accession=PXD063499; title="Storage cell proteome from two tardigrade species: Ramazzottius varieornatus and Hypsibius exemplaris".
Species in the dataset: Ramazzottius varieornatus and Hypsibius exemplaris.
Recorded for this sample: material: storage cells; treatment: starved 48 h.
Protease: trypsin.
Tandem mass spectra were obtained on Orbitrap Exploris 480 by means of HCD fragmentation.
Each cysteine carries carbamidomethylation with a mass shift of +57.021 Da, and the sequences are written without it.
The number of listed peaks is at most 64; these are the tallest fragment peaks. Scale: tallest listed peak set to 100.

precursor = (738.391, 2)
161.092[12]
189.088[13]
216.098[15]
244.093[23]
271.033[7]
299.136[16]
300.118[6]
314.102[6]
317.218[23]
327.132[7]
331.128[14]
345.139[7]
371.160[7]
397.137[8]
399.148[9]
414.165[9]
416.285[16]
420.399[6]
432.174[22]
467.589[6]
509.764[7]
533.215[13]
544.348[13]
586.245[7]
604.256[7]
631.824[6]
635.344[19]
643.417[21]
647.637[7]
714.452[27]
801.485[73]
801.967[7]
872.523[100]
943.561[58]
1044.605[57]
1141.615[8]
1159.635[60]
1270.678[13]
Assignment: TSQDTAASAVQVGLK
How sure: 0.99
Calculated monoisotopic mass: 1474.7627 Da
Explained intensity: 90%
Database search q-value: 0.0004
From protein: Trifunctional enzyme subunit alpha, mitochondrial (BV898_14898, A0A9X6NJ75)
Residues: 523-537
Observed mass: 1474.767 Da
Marked peaks: a2+ = 161.09, b2+ = 189.09, internal-SQ = 216.10, internal-QD = 244.09, b3-H2O+ = 299.14, b3-NH3+ = 300.12, y3+ = 317.22, internal-QDT-H2O = 327.13, internal-SQD = 331.13, internal-QDT = 345.14, b4-H2O+ = 414.17, y4+ = 416.29, b4+ = 432.17, b5+ = 533.22, y5+ = 544.35, b6-H2O+ = 586.25, b6+ = 604.26, y13-H2O++ = 635.34, y6+ = 643.42, y7+ = 714.45, y8+ = 801.49, y9+ = 872.52, y10+ = 943.56, y11+ = 1044.61, y12-H2O+ = 1141.62, y12+ = 1159.64, y13-NH3+ = 1270.68